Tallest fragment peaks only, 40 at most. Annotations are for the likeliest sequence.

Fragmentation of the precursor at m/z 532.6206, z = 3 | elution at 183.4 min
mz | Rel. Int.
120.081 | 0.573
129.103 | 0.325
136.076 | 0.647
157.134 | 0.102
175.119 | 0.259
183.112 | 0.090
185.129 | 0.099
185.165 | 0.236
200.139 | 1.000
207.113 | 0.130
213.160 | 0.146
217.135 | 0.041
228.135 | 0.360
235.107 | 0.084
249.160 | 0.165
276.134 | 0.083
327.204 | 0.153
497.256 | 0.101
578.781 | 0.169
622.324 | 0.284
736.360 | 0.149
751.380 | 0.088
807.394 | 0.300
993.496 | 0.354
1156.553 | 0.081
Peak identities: imm. Y at 136.076, y1 at 175.119, LV-CO internal at 185.165, a2 at 200.139, LV internal at 213.160, b2 at 228.135, b3 at 327.204, y9 2+ at 497.256, y10 2+ at 578.781, y5 at 622.324, y6 at 736.360, y7 at 807.394, y9 at 993.496, y10 at 1156.553
Best candidate: NLVLYSVANMMGKR - fairly high
Monoisotopic mass: 1594.8324 Da | Precursor error: +4.8 ppm | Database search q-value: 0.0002 | Neutral mass: 1594.840 Da | Residues the ladder does not order: N1-L2, S6-V7, M10-K13

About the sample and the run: The sample was taken from Pseudomonas putida KT2440. Conditions of this sample: strain: PaW85 (KT2440 isogenic); material: whole cells; genotype: wild type; medium: M9 glucose + casamino acids; time: mid-log phase. Protease for the digest: trypsin. The mass spectrometer used for acquisition was LTQ Orbitrap XL.